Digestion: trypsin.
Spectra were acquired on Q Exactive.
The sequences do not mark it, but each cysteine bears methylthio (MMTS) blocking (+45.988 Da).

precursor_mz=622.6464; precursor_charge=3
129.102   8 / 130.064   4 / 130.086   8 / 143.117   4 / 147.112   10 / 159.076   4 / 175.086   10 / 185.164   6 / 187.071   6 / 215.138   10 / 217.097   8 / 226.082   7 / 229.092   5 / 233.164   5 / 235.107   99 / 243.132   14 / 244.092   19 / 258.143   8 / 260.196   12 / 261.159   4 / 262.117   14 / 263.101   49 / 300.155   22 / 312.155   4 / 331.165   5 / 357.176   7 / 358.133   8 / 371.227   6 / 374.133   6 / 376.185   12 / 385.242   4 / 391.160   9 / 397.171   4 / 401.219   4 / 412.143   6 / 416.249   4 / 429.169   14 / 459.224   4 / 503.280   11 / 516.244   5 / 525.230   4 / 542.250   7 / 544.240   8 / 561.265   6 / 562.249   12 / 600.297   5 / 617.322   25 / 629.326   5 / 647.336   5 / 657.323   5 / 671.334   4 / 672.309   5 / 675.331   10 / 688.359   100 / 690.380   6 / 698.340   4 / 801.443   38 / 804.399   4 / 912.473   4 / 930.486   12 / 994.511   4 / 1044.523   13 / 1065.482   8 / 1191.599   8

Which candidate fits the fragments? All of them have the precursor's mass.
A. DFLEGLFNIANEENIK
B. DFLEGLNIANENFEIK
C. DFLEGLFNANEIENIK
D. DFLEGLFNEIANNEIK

The answer is D. In terms of matched b and y ions, the counts are 10 for A, 7 for B, 10 for C and 14 for D.

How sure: 99%
Matched peaks: y1-H2O 129.10, y1-NH3 130.09, y1 147.11, int EG-CO 159.08, int EG 187.07, int LE-CO 215.14, int NE-H2O 226.08, int NN 229.09, int FL-CO 233.16, a2 235.11, int LE 243.13, int NE 244.09, y2 260.20, int FL 261.16, int FN 262.12, b2 263.10, int LEG 300.16, int NEI 357.18, int NNE 358.13, y3-H2O 371.23, b3 376.19, int FNE 391.16, int ANNE 429.17, y4 503.28, b5-H2O 544.24, b5 562.25, y5-NH3 600.30, y5 617.32, a6 647.34, b6-H2O 657.32, y6-NH3 671.33, b6 675.33, y6 688.36, y7 801.44, y8-H2O 912.47, y8 930.49, y9 1044.52, b9 1065.48, y10 1191.60